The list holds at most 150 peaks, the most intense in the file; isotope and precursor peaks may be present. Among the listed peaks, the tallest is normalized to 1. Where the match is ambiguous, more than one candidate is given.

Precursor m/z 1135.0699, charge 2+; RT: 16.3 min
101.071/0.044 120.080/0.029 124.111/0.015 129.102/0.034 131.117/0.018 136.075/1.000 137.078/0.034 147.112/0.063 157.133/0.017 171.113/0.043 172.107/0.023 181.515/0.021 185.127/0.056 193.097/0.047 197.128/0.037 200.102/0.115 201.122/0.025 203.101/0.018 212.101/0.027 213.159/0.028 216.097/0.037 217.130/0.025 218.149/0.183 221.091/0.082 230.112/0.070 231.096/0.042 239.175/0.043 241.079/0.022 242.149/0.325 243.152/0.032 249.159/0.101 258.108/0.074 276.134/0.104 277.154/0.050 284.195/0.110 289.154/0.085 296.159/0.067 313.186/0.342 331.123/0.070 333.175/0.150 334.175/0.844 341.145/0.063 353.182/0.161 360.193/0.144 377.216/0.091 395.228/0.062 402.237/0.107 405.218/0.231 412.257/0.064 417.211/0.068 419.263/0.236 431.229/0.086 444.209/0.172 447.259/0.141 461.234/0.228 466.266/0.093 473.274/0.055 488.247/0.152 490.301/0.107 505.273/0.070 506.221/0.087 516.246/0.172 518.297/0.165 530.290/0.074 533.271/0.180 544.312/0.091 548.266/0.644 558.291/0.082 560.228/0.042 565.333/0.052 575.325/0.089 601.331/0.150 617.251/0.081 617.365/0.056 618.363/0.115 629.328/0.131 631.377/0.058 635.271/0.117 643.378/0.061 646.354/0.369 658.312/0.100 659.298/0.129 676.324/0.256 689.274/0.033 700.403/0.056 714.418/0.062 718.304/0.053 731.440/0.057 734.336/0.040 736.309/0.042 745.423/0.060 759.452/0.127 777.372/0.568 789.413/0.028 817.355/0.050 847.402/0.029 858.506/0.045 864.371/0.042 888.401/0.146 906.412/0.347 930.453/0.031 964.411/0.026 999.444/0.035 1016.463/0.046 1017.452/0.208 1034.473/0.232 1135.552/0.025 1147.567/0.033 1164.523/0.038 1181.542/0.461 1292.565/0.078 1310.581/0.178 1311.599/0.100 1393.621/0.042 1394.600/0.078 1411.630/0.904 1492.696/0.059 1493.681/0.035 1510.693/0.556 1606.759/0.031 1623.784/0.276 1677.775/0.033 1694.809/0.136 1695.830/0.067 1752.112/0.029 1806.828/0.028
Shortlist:
1) LGYLQALVTEFQETQSQDAK (99%)
Elemental formula: C100H157N25O35
Calculated monoisotopic mass: 2268.1274 Da
Precursor error: -0.9 ppm
Intensity explained: 73%
Bond coverage: 18 of 19
Measured neutral mass: 2268.125 Da
Order taken from the database: L1-G2
Ion assignments:
| m/z | ion |
|---|---|
| 101.071 | Q immonium |
| 120.080 | F immonium |
| 129.102 | y_1-H2O |
| 136.075 | Y immonium |
| 137.078 | Y immonium iso1 |
| 147.112 | y_1 |
| 157.133 | int(AL-CO) |
| 171.113 | b_2 |
| 172.107 | int(QA-CO) |
| 185.127 | int(AL) |
| 193.097 | int(GY-CO) |
| 200.102 | int(QA) |
| 201.122 | y_2-NH3 |
| 203.101 | int(TE-CO) |
| 212.101 | int(TQ-H2O) |
| 213.159 | int(LV) |
| 216.097 | int(QS) |
| 218.149 | y_2 |
| 221.091 | int(GY) |
| 230.112 | int(TQ) |
| 231.096 | int(TE) |
| 242.149 | int(LQ) |
| 243.152 | int(LQ) iso1 |
| 249.159 | int(YL-CO) |
| 258.108 | int(QE) |
| 276.134 | int(FQ) |
| 277.154 | int(YL) |
| 284.195 | int(ALV) |
| 313.186 | int(LQA) |
| 331.123 | int(SQD) |
| 333.175 | y_3 |
| 334.175 | b_3 |
| 412.257 | int(QALV) |
| 419.263 | a_4 |
| 444.209 | y_4-NH3 |
| 447.259 | b_4 |
| 461.234 | y_4 |
| 506.221 | int(TEFQ) |
| 548.266 | y_5 |
| 558.291 | b_5-NH3 |
| 618.363 | a_6 |
| 629.328 | b_6-NH3 |
| 646.354 | b_6 |
| 658.312 | y_6-H2O |
| 659.298 | y_6-NH3 |
| 676.324 | y_6 |
| 777.372 | y_7 |
| 858.506 | b_8 |
| 888.401 | y_8-H2O |
| 906.412 | y_8 |
| 1016.463 | y_9-H2O |
| 1017.452 | y_9-NH3 |
| 1034.473 | y_9 |
| 1164.523 | y_10-NH3 |
| 1181.542 | y_10 |
| 1292.565 | y_11-H2O |
| 1310.581 | y_11 |
| 1393.621 | y_12-H2O |
| 1394.600 | y_12-NH3 |
| 1411.630 | y_12 |
| 1492.696 | y_13-H2O |
| 1493.681 | y_13-NH3 |
| 1510.693 | y_13 |
| 1606.759 | y_14-NH3 |
| 1623.784 | y_14 |
| 1694.809 | y_15 |

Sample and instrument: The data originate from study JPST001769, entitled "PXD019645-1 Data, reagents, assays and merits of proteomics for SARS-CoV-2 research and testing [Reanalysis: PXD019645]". Proteolysis: trypsin. The measurements were made on Orbitrap Fusion Lumos.